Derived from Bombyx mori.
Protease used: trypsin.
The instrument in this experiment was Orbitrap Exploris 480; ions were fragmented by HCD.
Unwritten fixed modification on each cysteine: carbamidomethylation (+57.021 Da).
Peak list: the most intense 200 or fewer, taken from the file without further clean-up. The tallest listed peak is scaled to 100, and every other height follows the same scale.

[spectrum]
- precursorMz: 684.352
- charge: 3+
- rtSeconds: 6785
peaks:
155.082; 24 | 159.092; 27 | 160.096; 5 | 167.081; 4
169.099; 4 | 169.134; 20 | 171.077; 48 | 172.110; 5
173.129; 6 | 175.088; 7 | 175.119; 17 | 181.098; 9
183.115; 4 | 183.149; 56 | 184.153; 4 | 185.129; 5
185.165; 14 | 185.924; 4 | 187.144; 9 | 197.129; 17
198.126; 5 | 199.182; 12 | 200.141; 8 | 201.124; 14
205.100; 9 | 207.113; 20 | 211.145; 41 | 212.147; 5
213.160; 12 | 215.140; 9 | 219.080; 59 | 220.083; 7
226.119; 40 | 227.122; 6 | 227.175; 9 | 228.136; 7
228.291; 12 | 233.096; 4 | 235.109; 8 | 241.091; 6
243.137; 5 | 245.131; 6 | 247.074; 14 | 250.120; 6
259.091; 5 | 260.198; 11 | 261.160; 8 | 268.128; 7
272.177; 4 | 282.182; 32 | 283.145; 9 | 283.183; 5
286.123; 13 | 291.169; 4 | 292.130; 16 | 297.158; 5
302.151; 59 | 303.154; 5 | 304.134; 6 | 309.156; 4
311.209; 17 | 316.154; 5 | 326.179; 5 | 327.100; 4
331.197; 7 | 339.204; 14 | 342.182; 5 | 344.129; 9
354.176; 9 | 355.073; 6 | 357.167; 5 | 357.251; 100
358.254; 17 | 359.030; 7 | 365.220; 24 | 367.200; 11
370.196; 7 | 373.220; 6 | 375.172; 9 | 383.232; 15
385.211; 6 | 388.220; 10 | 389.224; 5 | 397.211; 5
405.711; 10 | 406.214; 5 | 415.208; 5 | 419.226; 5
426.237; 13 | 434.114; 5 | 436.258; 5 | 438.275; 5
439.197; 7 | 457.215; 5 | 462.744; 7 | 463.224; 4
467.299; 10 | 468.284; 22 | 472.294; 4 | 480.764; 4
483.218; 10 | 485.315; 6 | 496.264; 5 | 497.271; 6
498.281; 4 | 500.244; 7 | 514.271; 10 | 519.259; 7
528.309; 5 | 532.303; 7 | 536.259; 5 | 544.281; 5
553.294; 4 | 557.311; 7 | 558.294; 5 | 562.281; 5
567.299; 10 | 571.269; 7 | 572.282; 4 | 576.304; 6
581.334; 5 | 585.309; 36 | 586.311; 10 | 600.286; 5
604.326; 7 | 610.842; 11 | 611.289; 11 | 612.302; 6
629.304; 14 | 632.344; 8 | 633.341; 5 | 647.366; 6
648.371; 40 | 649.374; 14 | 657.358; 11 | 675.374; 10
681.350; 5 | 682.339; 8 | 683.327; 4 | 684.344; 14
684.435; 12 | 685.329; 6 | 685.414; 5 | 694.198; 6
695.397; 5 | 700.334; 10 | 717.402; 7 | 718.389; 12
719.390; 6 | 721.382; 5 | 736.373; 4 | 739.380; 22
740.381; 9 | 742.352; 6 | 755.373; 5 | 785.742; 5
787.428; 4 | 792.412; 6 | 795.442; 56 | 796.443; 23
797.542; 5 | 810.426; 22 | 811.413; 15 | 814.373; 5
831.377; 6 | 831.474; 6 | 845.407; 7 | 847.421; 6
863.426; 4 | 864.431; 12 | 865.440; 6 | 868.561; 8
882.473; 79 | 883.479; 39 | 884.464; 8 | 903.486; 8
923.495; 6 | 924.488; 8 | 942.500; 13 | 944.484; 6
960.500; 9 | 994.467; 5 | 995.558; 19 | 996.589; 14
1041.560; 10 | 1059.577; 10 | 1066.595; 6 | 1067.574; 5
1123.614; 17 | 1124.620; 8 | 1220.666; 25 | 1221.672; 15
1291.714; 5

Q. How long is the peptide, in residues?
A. 19 amino acid residues.

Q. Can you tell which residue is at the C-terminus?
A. Residue: lysine (K).

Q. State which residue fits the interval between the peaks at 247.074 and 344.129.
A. The step is 97.055; proline (P) has residue mass 97.053 and matches it.

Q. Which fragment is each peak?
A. y3 357.251, y7 882.473, a2 219.080, y6 795.442, y5 648.371, APG internal 226.119, y7 isotope 883.479, PIATMA internal 585.309, PIA internal 282.182, y11 1220.666, y6 isotope 796.443, y4-NH3 468.284, y8 995.558, y3 isotope 358.254, y10 1123.614, PIAT internal 383.232, y11 isotope 1221.672, QPL internal 339.204, y5 isotope 649.374, b2 247.074, b6 629.304, ATM-H2O internal 286.123, PGALS internal 426.237, y2 260.198, b6-H2O 611.289, y11^2+ 610.842, PIATMA internal isotope 586.311, y4-H2O 467.299, PIATM internal 514.271, ATMA internal 375.172, b3 344.129, y10 isotope 1124.620, a2 isotope 220.083, b4-H2O 439.197, y4 485.315, ATM internal 304.134, APG internal isotope 227.122, y9 1066.595, b8 831.377, y12 1291.714, b4 457.215, PIA internal isotope 283.183, APGA internal 297.158, y8^2+ 498.281

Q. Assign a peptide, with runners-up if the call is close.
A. DMPIATMAPGALSFYQPLK (firm)

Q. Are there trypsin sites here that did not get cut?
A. The peptide contains none.

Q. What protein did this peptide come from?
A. Vitellogenin (VG, Q27309), residues 1415 to 1433 (other genes whose proteins hold it: 1).

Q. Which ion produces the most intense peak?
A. m/z 357.251 is due to y3, that is, the last 3 residues (PLK), charge 1+.